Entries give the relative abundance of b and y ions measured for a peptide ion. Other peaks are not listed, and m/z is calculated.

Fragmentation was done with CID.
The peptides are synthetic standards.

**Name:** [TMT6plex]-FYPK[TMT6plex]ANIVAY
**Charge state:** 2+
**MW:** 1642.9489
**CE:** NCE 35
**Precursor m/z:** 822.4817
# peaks
377.239 8% b1+
533.328 3% b5++
540.302 11% b2+
590.350 31% b6++
634.366 1% y9++
646.892 48% b7++
696.426 85% b8++
731.945 100% b9++
994.613 1% b4+
1065.650 2% b5+
1104.661 14% y8+
1267.725 6% y9+
1292.777 1% b7+

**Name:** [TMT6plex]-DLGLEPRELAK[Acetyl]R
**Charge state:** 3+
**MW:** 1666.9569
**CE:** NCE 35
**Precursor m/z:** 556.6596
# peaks
345.197 3% b1+
456.275 100% y7++
458.281 1% b2+
505.795 1% b7++
515.303 3% b3+
529.346 2% y4+
626.859 1% b9++
628.387 6% b4+
658.388 2% y5+
662.377 9% b10++
747.430 6% b11++
757.429 38% b5+

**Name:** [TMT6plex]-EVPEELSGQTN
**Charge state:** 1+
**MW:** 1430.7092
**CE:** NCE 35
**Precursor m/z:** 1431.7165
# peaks
458.281 30% b2+
506.221 1% y5+
555.334 3% b3+
619.305 2% y6+
684.377 24% b4+
813.419 63% b5+
926.503 61% b6+
974.443 59% y9+
1013.535 46% b7+
1070.557 22% b8+
1073.511 16% y10+
1198.615 100% b9+
1299.663 67% b10+

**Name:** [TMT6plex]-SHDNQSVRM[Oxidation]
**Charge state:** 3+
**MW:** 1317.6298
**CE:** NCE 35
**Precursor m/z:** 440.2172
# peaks
166.053 17% y1+
227.634 25% b2++
285.148 67% b3++
322.154 17% y2+
342.169 83% b4++
375.682 17% y6++
406.198 100% b5++
421.223 33% y3+
454.261 42% b2+
508.255 83% y4+
569.288 42% b3+
577.299 33% b8++
636.313 33% y5+
683.331 8% b4+
750.356 17% y6+

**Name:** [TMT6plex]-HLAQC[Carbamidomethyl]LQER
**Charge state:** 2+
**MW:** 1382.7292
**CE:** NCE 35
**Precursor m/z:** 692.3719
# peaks
304.162 5% y2+
340.208 2% b4++
367.229 54% b1+
420.223 17% b5++
432.220 7% y3+
452.719 12% y7++
476.765 2% b6++
480.313 39% b2+
509.261 2% y8++
540.795 12% b7++
545.304 15% y4+
551.350 32% b3+
605.316 15% b8++
679.409 39% b4+
705.335 17% y5+
833.393 24% y6+
839.440 15% b5+
904.431 100% y7+
952.524 22% b6+
1017.515 90% y8+
1080.582 24% b7+
1209.625 39% b8+